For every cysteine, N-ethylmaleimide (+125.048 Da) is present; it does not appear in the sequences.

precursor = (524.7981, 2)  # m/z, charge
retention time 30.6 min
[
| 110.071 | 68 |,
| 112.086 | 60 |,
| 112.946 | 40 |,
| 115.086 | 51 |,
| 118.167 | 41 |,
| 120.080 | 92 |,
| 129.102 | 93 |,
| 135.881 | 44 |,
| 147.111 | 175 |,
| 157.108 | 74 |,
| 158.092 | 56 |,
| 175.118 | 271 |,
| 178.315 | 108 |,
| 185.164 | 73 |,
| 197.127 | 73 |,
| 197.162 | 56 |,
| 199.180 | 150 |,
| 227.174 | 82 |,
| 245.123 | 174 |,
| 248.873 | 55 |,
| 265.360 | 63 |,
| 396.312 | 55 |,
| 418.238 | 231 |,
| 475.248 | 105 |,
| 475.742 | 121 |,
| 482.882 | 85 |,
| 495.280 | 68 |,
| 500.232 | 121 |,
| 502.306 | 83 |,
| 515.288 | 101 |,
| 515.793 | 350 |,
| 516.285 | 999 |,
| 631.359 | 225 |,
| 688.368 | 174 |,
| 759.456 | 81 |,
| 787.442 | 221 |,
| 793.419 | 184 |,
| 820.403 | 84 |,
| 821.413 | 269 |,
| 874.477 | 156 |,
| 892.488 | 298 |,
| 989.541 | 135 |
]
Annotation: y_1 = 175.118, y_4 = 418.238, y_7 = 793.419, y_8 = 892.488, b_4 = 502.306, b_5 = 631.359, b_6 = 688.368, b_7 = 787.442, b_8 = 874.477, y_1-H2O = 157.108, y_1-NH3 = 158.092, y_2-NH3 = 245.123, p-H2O 2+ = 515.793, p-NH3 2+ = 516.285, immonium R-NH3 = 112.086, immonium F = 120.080
Leading candidate: RVFVEGVSR
Confidence: 99%
Mods: none | Elemental formula: C46H77N15O13 | Theoretical neutral mass: 1047.5825 Da | Mass error: -0.8 ppm | Cleavages seen: 7 of 8 | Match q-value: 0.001 | Neutral mass: 1047.582 Da | Peptide ends: one end was not made by the enzyme | Residues the ladder does not order: F3-V4

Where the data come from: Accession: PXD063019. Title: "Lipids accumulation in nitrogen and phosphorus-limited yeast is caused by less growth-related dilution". The study covers Yarrowia lipolytica and Rhodotorula toruloides. Recorded for this sample: strain: IFO0880; material: cells; method: label-free data-dependent acquisition, Orbitrap Fusion Lumos. Digested with trypsin. Spectra were acquired by HCD fragmentation.